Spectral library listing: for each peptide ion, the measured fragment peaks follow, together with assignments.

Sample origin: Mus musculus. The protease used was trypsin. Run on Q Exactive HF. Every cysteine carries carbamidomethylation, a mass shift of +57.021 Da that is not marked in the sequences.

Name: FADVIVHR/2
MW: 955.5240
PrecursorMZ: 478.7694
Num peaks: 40
110.072 3 H immonium
120.081 100 F immonium
129.102 3
133.061 3
136.076 3
147.112 2
173.128 3
175.119 18 y1
185.165 3 internal-VI-CO
187.107 9 internal-DV-CO
191.118 42 a2
199.181 5
213.159 2 internal-VI
214.555 3
215.103 3 internal-DV
219.113 23 b2
237.134 2 internal-VH
252.146 2
262.155 2
262.669 1 y4++
279.134 55
286.139 3 internal-ADV
295.152 4 y2-NH3
312.178 10 y2
312.203 2 y5++
328.186 1 internal-DVI
334.139 33 b3
369.717 5 y6++
405.209 7
405.240 4
411.246 24 y3
433.208 5 b4
475.183 2
492.209 5
507.303 2 y4-NH3
524.330 42 y4
623.398 23 y5
721.399 2 y6-NH3
738.425 57 y6
809.462 21 y7
Estimated probability: 0.99